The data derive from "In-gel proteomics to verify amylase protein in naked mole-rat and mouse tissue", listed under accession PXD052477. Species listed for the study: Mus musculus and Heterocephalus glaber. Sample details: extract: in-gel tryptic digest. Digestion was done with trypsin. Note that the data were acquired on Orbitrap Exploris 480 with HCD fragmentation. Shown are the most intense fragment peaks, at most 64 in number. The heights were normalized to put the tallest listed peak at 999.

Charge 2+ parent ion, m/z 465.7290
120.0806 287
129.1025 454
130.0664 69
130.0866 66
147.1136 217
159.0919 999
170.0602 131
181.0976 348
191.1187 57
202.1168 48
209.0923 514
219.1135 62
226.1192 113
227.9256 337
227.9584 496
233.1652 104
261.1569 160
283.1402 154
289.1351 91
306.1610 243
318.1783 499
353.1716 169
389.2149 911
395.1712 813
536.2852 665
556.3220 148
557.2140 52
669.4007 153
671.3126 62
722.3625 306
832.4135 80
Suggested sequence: [Gln->pyro-Glu]-QPWFAGNK (prob. 0.99)
Monoisotopic mass: 929.4396 Da | Mass error: +4.2 ppm | Intensity explained: 74% | Observed mass: 929.443 Da | Order not shown by the fragments: Q1-P2
Matched peaks:
159.0919 Imm-W
389.2149 y4+
395.1712 b3+
536.2852 y5+
209.0923 b2+
318.1783 y3+
129.1025 y1-H2O+
181.0976 a2+
722.3625 y6+
120.0806 Imm-F
147.1136 y1+
353.1716 y6-NH3++
261.1569 y2+
130.0866 y1-NH3+
219.1135 int FA
191.1187 int FA-CO